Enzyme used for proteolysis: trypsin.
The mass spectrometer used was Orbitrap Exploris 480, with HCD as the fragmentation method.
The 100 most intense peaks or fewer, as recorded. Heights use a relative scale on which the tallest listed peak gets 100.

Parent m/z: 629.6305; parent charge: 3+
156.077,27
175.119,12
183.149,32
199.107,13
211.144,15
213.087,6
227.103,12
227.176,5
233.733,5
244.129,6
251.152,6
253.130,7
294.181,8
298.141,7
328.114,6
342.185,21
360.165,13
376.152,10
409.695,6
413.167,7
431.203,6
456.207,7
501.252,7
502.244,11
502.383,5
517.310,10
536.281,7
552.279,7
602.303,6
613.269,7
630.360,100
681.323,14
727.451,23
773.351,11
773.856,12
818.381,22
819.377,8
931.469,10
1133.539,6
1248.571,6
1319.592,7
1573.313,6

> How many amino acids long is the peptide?
16 residues in total.

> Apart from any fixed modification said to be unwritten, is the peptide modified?
No.

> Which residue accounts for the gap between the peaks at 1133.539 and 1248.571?
The step is 115.032; aspartate (D) has residue mass 115.027 and matches it.

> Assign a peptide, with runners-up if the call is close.
MPLPEADAMLHETFER, probability 99%

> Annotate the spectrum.
818.381: y6
342.185: b3
681.323: y5
175.119: y1
773.856: y13 2+ iso1
773.351: y13 2+
931.469: y7
819.377: y6 iso1
298.141: internal PEA
1319.592: y11
552.279: y4
413.167: internal PEAD
409.695: y6 2+
1133.539: y9
1248.571: y10